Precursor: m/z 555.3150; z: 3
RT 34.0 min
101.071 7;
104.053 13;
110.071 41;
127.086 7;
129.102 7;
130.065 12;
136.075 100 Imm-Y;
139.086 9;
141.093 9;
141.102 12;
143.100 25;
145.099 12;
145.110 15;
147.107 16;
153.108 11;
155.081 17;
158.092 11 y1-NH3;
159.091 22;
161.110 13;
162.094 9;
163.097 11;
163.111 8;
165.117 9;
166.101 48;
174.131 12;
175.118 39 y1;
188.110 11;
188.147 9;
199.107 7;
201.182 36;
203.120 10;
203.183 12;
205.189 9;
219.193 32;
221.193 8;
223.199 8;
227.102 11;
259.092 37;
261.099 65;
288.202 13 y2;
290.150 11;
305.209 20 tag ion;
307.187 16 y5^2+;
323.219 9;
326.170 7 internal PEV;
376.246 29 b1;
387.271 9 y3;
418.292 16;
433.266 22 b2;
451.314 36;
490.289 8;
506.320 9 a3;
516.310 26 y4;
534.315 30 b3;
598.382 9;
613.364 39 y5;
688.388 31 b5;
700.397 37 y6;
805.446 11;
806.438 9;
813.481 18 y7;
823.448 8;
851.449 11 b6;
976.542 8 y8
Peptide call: (itraq8)-AGTPGYLSPEVLR
Confidence in the match: 0.99
Mods: an iTRAQ 8-plex tag on the N-terminus | Molecular formula: C68[13C]7H122N19[15N]O22 | Precursor error: -1.0 ppm | Bond coverage: 11 of 12 | Observed mass: 1662.923 Da | Specificity: one end was not made by the enzyme | Order taken from the database: P4-G5

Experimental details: The proteins were cleaved with trypsin. Instrument of acquisition: Q Exactive.